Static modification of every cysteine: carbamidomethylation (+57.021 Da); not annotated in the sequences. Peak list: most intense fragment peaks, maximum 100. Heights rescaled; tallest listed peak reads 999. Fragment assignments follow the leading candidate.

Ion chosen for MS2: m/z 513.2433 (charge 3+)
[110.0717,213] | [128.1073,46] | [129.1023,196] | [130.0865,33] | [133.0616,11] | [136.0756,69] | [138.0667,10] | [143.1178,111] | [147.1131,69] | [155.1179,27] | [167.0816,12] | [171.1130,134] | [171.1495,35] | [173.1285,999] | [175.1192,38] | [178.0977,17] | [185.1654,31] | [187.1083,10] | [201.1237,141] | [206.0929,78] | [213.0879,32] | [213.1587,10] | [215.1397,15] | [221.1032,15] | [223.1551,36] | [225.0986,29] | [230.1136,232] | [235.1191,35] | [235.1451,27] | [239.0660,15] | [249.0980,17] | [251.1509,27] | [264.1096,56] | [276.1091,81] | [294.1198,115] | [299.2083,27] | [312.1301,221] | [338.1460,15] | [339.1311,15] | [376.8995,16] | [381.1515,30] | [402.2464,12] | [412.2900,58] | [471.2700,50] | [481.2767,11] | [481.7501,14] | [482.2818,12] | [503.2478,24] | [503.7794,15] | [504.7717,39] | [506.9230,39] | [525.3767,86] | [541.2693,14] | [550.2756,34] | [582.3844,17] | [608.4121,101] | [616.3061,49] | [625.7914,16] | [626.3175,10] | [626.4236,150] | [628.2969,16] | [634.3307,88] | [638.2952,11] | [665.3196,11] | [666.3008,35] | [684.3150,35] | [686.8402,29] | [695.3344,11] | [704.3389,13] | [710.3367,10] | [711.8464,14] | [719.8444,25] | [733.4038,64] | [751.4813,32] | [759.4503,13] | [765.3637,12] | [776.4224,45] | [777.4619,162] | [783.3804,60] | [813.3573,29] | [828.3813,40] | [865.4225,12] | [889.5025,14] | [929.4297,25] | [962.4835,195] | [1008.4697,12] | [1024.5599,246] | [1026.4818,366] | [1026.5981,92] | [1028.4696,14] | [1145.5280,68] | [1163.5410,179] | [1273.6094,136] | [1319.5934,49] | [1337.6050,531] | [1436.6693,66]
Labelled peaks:
| m/z | ion |
|---|---|
| 147.1131 | y1 +K |
| 665.3196 | y5 |
| 828.3813 | y6 +Y |
| 929.4297 | y7 +T |
| 1026.4818 | y8 +P |
| 1163.5410 | y9 +H |
| 625.7914 | y10^2 +S |
| 1337.6050 | y11 +S |
| 1436.6693 | y12 +V |
| 201.1237 | b2 +TV |
| 129.1023 | y1-H2O |
| 130.0865 | y1-NH3 |
| 962.4835 | y8-CH4SO |
| 1008.4697 | y8-H2O |
| 1145.5280 | y9-H2O |
| 1273.6094 | y11-CH4SO |
| 1319.5934 | y11-H2O |
| 173.1285 | a2 |
| 187.1083 | internal-VS |
| 225.0986 | internal-SH |
| 235.1191 | internal-HP |
| 294.1198 | internal-SSH-H2O |
| 312.1301 | internal-SSH |
| 110.0717 | H immonium |
| 136.0756 | Y immonium |
Interpretation: TVSSHPTYEEM(ox)IK (99%)
Modifications: oxidation on M11
Elemental formula: C66H104N16O24S
Calculated mass: 1536.7130 Da
Bonds covered: 9 of 12
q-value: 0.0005
Precursor neutral mass: 1536.708 Da
Order not fixed by the main ion series: E9-I12

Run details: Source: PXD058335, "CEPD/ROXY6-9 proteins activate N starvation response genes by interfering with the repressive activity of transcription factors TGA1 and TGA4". Sample: Arabidopsis thaliana. Conditions of this sample: strain: Col-0; material: root; treatment: biotin 150 µM, 1 h; extract: streptavidin pull-down of biotinylated proteins. Enzyme used for proteolysis: trypsin. The experiment used Q Exactive HF as its mass spectrometer. Charge deconvolution was applied to those fragments whose charge was readable.